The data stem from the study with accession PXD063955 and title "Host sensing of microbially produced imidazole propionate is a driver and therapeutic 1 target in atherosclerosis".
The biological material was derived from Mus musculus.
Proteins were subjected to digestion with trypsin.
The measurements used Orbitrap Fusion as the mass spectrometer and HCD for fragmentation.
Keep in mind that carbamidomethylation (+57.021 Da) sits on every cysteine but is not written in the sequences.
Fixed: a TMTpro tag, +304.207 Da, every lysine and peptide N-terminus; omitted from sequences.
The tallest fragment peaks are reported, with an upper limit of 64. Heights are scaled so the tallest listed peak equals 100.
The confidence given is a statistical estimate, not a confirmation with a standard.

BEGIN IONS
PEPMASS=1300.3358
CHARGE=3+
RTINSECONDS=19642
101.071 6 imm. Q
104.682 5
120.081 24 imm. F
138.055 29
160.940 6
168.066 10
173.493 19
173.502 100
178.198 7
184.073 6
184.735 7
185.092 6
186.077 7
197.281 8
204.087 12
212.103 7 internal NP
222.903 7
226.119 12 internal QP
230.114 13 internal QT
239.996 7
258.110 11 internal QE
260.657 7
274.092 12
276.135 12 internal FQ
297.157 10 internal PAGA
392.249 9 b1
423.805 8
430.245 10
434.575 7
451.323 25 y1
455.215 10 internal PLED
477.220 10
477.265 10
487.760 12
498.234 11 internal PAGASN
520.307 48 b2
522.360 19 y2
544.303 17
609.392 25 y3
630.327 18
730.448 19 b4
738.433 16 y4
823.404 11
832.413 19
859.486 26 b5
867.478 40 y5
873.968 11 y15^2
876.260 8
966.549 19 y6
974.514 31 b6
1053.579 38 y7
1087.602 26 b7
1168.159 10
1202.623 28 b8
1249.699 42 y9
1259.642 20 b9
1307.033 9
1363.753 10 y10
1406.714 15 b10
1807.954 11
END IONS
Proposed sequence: SQPLEDLDGFQELFQTPAGASNPVSVEESAK 99%
Elemental formula: C159[13C]14H270N38[15N]4O59
Calculated mass: 3897.9769 Da
Mass error: +2.2 ppm
Matched intensity: 58%
Backbone bonds with an ion: 19 of 30
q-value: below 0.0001
Taxon: Mus musculus
Residues whose order the peaks leave open: P3-L4, Q11-T16, P17-S21, P23-V24